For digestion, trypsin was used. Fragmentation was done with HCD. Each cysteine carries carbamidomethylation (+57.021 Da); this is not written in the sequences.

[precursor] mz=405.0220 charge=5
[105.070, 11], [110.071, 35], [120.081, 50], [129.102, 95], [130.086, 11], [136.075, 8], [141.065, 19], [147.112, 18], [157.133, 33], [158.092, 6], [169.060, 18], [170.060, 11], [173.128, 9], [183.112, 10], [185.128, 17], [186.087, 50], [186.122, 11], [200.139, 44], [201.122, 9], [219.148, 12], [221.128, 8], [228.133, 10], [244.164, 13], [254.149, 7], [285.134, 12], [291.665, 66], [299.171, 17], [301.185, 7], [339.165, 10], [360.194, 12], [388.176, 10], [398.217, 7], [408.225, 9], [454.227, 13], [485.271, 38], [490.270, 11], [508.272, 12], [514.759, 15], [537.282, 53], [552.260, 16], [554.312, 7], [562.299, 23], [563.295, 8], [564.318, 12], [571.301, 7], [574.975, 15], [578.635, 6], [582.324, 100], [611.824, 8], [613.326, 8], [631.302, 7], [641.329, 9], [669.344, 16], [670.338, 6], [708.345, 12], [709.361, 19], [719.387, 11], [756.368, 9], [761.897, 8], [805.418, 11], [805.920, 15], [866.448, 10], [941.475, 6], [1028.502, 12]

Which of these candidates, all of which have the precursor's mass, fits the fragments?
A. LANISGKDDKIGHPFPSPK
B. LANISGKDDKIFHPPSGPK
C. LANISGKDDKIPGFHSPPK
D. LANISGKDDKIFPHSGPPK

B fits best. Matched b and y ions by option: 15 for A, 21 for B, 15 for C and 18 for D.

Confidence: firm, 99%
Annotated peaks: 582.324 -> y6; 129.102 -> y1-H2O; 291.665 -> y6++; 537.282 -> y15+++; 186.087 -> AN internal; 120.081 -> immonium F; 200.139 -> NI-CO internal; 485.271 -> y5; 110.071 -> immonium H; 157.133 -> a2; 147.112 -> y1; 299.171 -> b3; 185.128 -> b2; 669.344 -> y12++; 805.920 -> y15++ iso1; 574.975 -> y16+++; 244.164 -> y2; 564.318 -> y6-H2O; 508.272 -> y14+++; 360.194 -> y7++; 285.134 -> FH internal; 186.122 -> GK internal; 130.086 -> y1-NH3; 490.270 -> y9++; 805.418 -> y15++; 719.387 -> y7; 339.165 -> PPSG internal; 866.448 -> y8; 183.112 -> IS-H2O internal; 228.133 -> NI internal; 201.122 -> IS internal; 173.128 -> IS-CO internal; 408.225 -> y11+++; 611.824 -> y11++; 761.897 -> y14++; 554.312 -> y10++; 398.217 -> IFH internal; 301.185 -> y3; 158.092 -> AN-CO internal